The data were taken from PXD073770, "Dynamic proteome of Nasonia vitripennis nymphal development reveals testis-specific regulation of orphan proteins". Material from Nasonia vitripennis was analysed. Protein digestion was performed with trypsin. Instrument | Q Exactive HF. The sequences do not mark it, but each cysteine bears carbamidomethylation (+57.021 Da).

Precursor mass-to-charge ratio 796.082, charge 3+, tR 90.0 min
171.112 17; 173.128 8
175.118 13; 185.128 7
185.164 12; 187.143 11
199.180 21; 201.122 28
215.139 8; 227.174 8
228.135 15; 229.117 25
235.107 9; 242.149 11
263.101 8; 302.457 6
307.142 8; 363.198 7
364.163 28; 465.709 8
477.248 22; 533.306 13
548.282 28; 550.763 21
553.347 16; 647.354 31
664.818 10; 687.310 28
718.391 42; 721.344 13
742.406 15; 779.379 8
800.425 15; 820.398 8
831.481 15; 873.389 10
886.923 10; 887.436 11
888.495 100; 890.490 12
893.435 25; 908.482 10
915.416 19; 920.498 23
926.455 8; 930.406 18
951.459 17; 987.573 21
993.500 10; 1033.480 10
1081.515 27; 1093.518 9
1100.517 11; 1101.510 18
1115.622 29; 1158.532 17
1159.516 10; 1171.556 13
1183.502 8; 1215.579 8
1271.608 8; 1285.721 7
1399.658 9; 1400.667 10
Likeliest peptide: VEPGSTCAIWGLGAVGLAVALGCK
ID confidence: almost certain
Modified residues: only the fixed ones; Elemental formula: C105H172N28O31S2; Calculated monoisotopic mass: 2385.2185 Da; Backbone bonds with an ion: 15 of 23; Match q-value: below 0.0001; Protein match: S-(hydroxymethyl)glutathione dehydrogenase (100118368, A0A7M7H841); Position in protein: 192-215; Order taken from the database: V1-E2, P3-T6, C7-I9, G13-A14, C23-K24
Fragment assignments: y9 (888.495); y7 (718.391); y6 (647.354); y12 (1115.622); a2 (201.122); y5 (548.282); y3 (364.163); b2 (229.117); y4 (477.248); y10 (987.573); b9 (915.416); b10 (1101.510); b11 (1158.532); internal-GL (171.112); y8 (831.481); internal-GLG (228.135); internal-LGA (242.149); y20-H2O++ (993.500); b14 isotope (1400.667); y18++ (908.482); b14 (1399.658); y2 (307.142); b12 (1271.608); y14 (1285.721); internal-AI (185.128)